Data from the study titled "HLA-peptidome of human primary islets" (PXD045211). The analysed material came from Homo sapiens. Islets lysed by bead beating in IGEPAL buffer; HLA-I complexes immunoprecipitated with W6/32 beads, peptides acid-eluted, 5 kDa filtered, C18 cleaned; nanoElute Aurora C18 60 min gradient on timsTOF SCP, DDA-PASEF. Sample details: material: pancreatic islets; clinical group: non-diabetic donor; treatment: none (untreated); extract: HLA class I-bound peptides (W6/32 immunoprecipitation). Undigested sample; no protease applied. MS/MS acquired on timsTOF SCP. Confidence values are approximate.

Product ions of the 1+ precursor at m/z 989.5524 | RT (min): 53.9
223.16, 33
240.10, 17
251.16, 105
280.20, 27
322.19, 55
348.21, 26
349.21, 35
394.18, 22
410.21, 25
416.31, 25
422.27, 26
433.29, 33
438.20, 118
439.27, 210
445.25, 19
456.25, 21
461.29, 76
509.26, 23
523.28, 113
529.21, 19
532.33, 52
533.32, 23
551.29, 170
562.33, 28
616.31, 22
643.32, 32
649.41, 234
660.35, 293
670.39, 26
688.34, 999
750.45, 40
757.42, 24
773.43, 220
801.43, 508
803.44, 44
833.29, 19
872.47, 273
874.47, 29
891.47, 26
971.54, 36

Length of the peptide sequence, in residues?
Residue count: 9.

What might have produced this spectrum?
[Gln->pyro-Glu]-QQTPLHLAV (99%)

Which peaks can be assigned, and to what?
  240.10 b2
  322.19 int HLA
  348.21 int PLH
  410.21 a4
  438.20 b4
  439.27 y4
  461.29 int PLHL
  523.28 a5
  532.33 int PLHLA
  533.32 int PLHLA isotope
  551.29 b5
  649.41 y6
  660.35 a6
  688.34 b6
  750.45 y7
  773.43 a7
  801.43 b7
  872.47 b8
  971.54 parent-H2O

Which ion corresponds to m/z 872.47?
m/z 872.47 corresponds to b8, i.e. the first 8 residues (QQTPLHLA), charge 1+.

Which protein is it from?
NF-kappa-B inhibitor alpha (NFKBIA, P25963), residues 111 to 119.

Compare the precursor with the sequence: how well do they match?
The calculated value is m/z 989.5415, and the resulting error is +11.1 ppm.

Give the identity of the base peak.
What appears at m/z 688.34 is b6, namely the first 6 residues (QQTPLH), charge 1+.